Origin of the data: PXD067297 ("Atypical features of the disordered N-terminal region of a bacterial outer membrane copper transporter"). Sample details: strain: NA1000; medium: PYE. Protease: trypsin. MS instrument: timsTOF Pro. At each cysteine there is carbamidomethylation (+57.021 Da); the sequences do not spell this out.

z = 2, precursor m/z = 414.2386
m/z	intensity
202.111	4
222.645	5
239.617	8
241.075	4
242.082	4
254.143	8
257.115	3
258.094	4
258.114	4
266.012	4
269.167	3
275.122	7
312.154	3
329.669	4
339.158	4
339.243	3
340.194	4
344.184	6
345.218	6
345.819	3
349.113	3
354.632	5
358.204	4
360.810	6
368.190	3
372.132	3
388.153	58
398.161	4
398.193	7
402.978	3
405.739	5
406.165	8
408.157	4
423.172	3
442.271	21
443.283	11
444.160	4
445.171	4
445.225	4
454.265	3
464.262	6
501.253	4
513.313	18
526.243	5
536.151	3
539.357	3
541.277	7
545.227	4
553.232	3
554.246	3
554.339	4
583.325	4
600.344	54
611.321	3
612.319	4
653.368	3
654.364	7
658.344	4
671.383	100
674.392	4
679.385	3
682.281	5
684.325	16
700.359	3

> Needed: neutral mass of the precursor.
Applying (m/z − 1.00728) × 2 yields 826.463 Da.

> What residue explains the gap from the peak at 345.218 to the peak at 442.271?
Peak-to-peak difference 97.053; matches proline (P), residue mass 97.053.

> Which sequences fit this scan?
1) GVASAPAVR (99%)

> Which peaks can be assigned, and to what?
y3 (345.22); y4 (442.27); y5 (513.31); y6 (600.34); y7 (671.38); b8 (653.37); y6-NH3 (583.33); y7-NH3 (654.36); b5-H2O (368.19)

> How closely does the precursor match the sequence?
Computed m/z 414.2403, giving -4.2 ppm error.